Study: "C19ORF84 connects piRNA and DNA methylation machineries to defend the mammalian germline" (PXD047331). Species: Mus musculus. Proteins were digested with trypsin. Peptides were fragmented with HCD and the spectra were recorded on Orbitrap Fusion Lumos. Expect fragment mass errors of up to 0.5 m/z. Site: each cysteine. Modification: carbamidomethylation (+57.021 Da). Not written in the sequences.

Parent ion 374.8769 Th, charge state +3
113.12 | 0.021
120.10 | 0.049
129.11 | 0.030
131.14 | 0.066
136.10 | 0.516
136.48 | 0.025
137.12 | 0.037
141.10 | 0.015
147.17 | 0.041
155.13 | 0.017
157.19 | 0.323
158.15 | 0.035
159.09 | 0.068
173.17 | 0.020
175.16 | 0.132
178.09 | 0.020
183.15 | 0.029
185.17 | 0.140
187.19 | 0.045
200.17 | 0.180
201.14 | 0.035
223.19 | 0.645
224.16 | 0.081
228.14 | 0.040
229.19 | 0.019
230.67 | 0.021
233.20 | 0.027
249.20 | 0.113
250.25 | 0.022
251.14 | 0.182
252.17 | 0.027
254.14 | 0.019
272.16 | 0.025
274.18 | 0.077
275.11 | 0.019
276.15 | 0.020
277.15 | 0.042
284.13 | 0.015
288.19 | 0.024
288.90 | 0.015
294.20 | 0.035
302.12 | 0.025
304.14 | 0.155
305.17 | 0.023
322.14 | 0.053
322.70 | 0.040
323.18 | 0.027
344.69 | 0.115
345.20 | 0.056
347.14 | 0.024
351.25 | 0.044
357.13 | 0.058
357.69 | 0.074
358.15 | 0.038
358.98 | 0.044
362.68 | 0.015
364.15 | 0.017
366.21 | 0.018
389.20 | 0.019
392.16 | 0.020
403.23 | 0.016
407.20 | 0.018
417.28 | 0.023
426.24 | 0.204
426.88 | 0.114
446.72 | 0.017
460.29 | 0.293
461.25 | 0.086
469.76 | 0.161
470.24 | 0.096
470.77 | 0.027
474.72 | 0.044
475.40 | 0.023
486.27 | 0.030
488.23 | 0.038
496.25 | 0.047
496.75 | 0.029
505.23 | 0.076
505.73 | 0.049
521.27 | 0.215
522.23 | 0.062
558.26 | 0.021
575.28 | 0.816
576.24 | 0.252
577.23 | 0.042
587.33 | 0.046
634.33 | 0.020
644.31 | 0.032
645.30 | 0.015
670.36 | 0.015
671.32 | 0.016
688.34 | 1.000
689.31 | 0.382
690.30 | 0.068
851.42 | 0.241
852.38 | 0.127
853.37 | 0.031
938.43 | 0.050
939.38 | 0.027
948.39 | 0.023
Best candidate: ALSSEVTLFR [uncertain, 45%]; or ALSSEVLTFR [outside chance, 25%]
Observed mass: 1121.609 Da
Peak labels (first sequence):
120.10 → imm F
157.19 → a2
175.16 → y1
185.17 → b2
272.16 → b3
304.14 → y2-H2O
322.14 → y2
344.69 → b7++
426.24 → y7++
469.76 → y8++
488.23 → b5
587.33 → b6
688.34 → b7
689.31 → b7 isotope
851.42 → y7
852.38 → y7 isotope
938.43 → y8
939.38 → y8 isotope
948.39 → b9